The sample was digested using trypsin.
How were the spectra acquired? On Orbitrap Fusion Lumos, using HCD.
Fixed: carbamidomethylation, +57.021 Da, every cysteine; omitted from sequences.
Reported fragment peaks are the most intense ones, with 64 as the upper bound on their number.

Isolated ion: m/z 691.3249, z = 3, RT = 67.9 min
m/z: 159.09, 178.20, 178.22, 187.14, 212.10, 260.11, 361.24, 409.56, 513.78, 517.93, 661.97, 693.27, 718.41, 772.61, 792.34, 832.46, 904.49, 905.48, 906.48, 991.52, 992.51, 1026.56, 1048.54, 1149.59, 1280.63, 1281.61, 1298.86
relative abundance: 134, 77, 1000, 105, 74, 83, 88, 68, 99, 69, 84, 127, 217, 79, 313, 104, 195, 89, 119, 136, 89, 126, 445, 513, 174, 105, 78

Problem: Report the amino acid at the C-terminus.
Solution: Residue: lysine (K).

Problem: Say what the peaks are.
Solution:
1149.59: y9
1048.54: y8
792.34: b7
718.41: y5
904.49: y6
1280.63: y10
991.52: y7
159.09: immonium W
693.27: b6
361.24: y3
260.11: int CV
212.10: int PN

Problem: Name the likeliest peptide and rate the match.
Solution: {"APNYSCVMTGSWDK[+114.0429]TLK": "99%"}

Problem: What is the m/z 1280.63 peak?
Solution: The annotation at m/z 1280.63 is y10, which stands for the last 10 residues (MTGSWDKTLK), charge 1+.

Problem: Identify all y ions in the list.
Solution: y3, y5, y6, y7, y8, y9 and y10.